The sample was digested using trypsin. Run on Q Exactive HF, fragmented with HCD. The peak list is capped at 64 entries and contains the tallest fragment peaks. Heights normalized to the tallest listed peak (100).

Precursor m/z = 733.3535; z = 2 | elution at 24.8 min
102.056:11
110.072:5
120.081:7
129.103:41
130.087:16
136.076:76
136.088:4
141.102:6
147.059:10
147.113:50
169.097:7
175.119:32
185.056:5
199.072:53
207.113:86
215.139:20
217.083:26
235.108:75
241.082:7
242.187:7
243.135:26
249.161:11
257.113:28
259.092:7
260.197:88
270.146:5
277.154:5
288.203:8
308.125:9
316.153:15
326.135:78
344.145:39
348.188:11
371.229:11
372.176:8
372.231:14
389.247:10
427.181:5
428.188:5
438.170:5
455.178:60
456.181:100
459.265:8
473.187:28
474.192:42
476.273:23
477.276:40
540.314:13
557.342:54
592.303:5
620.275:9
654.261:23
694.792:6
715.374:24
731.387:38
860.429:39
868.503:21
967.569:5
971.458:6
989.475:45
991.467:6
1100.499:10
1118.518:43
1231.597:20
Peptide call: AYLEEEC(+71.04)PATLR, probable
Modified residues: propionamide on C7 | Formula: C63H100N16O22S | Precursor error: +0.4 ppm | Matched intensity: 37% | Cleavages seen: 9 of 11 | Observed mass: 1464.692 Da | Order taken from the database: A1-Y2, P8-A9
Annotated peaks: 207.113 a2; 136.076 Y immonium; 235.108 b2; 557.342 y5; 989.475 y8; 1118.518 y9; 860.429 y7; 731.387 y6; 175.119 y1; 1231.597 y10; 540.314 y5-NH3; 348.188 b3; 102.056 E immonium; 389.247 y3; 1100.499 y9-H2O; 372.176 int(LEE); 288.203 y2; 971.458 y8-H2O; 270.146 int(PAT)